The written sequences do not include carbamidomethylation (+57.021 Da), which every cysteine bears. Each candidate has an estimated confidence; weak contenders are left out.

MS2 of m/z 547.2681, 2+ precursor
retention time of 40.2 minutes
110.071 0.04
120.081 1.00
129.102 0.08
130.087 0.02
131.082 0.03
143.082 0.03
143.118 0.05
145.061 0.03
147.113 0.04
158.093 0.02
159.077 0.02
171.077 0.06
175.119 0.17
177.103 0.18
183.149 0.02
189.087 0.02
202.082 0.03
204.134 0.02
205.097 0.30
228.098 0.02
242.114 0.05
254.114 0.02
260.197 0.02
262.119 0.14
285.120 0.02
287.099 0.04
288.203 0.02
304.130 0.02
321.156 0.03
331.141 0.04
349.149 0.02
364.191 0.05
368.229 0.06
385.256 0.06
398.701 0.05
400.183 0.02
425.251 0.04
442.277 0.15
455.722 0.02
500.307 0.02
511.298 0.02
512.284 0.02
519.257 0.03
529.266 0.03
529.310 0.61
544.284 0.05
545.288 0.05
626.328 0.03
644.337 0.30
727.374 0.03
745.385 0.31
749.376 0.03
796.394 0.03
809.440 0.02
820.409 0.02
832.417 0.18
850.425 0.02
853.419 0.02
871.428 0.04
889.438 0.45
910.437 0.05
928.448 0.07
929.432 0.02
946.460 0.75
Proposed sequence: FGGSTDSGPIR [confident, 99%]
Theoretical neutral mass: 1092.5200 Da
Intensity explained: 85%
Precursor neutral mass: 1092.522 Da
Order not fixed by the main ion series: none
Fragment assignments: 120.081 = F immonium | 946.460 = y10 | 529.310 = y5 | 889.438 = y9 | 745.385 = y7 | 205.097 = b2 | 644.337 = y6 | 832.417 = y8 | 177.103 = a2 | 175.119 = y1 | 442.277 = y4 | 262.119 = b3 | 928.448 = y10-H2O | 368.229 = y3-NH3 | 385.256 = y3 | 171.077 = internal ST-H2O | 364.191 = y7-H2O²⁺ | 242.114 = internal SGP | 425.251 = y4-NH3 | 871.428 = y9-H2O | 331.141 = b4-H2O | 727.374 = y7-H2O | 202.082 = internal GGS | 321.156 = a4 | 145.061 = internal GS | 626.328 = y6-H2O | 158.093 = y1-NH3 | 511.298 = y5-H2O | 288.203 = y2 | 512.284 = y5-NH3 | 349.149 = b4 | 189.087 = internal ST | 929.432 = y10-NH3

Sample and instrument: Source organism: Homo sapiens. Recorded for this sample: clinical group: histologically normal; time: fetal; material: placenta; extract: basic reversed-phase peptide fractionation; method: basic reversed-phase fractionation, LTQ Orbitrap Elite; fraction: 20. Which fragmentation method? HCD.